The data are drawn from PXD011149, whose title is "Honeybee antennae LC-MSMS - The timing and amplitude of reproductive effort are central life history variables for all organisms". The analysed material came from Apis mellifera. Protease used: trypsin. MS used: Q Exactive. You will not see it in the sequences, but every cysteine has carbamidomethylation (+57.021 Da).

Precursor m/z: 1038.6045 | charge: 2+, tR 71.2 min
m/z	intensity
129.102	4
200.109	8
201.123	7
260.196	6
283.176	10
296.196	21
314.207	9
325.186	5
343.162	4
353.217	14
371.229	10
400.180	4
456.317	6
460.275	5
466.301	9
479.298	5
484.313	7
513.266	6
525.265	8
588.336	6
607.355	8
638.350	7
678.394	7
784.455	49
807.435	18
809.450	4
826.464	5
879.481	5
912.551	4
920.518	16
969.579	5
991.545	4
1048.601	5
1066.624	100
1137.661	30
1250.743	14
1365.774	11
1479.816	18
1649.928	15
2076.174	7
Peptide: ISLLGLNDLAPGKPVQAEIK, probability 0.99
Mods: none
Elemental formula: C94H162N24O28
Backbone bonds with an ion: 15 of 19
From protein: Aconitate hydratase, mitochondrial (408446, A0A7M7R2P2)
Taxon: Apis mellifera
Neutral mass: 2075.194 Da
Order not fixed by the main ion series: I1-S2, P14-V15, A17-E18, I19-K20
Peak annotations: 1066.624 -> y10, 784.455 -> y7, 1137.661 -> y11, 296.196 -> b3-H2O, 1479.816 -> y14, 1649.928 -> y16, 1250.743 -> y12, 1365.774 -> y13, 371.229 -> y3-H2O, 283.176 -> int(PGK), 314.207 -> b3, 466.301 -> b5-H2O, 525.265 -> int(PVQAE), 607.355 -> int(PGKPVQ), 201.123 -> b2, 638.350 -> int(PVQAEI), 484.313 -> b5, 260.196 -> y2, 456.317 -> a5, 588.336 -> y5, 826.464 -> b8, 1048.601 -> y10-H2O, 460.275 -> y4, 969.579 -> y9, 479.298 -> int(PGKPV), 325.186 -> int(PVQ), 343.162 -> int(LND), 809.450 -> b8-NH3, 400.180 -> int(GLND), 129.102 -> y1-H2O, 912.551 -> y8